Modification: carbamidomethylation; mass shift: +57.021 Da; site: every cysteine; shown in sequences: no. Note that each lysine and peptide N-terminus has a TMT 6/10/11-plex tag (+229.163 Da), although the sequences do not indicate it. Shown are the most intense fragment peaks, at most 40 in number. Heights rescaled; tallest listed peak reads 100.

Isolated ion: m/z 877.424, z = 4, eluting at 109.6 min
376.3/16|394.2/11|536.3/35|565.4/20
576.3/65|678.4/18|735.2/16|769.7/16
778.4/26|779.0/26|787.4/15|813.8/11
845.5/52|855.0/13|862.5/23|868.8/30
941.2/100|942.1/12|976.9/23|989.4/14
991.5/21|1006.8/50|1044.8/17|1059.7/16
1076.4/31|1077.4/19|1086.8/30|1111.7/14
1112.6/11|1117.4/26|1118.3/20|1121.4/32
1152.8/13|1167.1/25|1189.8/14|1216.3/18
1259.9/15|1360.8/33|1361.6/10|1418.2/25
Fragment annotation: 376.3 = y1 | 536.3 = y2 | 787.4 = y4 | 394.2 = y4²⁺ | 989.4 = y6 | 813.8 = y11²⁺ | 976.9 = y14²⁺ | 1189.8 = y18²⁺ | 1059.7 = y24³⁺ | 565.4 = b7²⁺ | 678.4 = b9²⁺ | 735.2 = b10²⁺ | 778.4 = b11²⁺ | 941.2 = b14²⁺ | 1006.8 = b15²⁺ | 1086.8 = b16²⁺ | 1216.3 = b18²⁺ | 1259.9 = b19²⁺ | 1360.8 = b21²⁺ | 1044.8 = b24³⁺ | 1111.7 = b7-H2O | 845.5 = b5 or y19³⁺ | 1076.4 = y7 or y16²⁺
Putative peptide: TSLWQQRPELSPVEMCCVSSDNHCK
Conf.: 99%
Formula: C141[13C]8H238N40[15N]2O47S4 | Intensity explained: 60% | Bond coverage: 13 of 24 | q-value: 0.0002 | Protein match: E3 ubiquitin-protein ligase E3D (UBE3D, Q7Z6J8) | Position in protein: 174-198 | Observed mass: 3505.667 Da

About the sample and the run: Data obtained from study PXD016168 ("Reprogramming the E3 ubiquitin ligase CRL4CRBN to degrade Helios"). Origin (species): Homo sapiens. The sample: run type: fraction series; strain: Jurkat; material: cells; health: T-cell acute lymphoblastic leukemia cell line; time: 4 hours; tmt channels: vehicle (DMSO) x3, ALV1 1 µM, ALV2 1 µM; fraction: 5. The proteins underwent trypsin digestion. The measurements used Orbitrap Fusion Lumos as the mass spectrometer and CID for fragmentation. Low-resolution MS/MS; allow 0.5 m/z on fragment masses.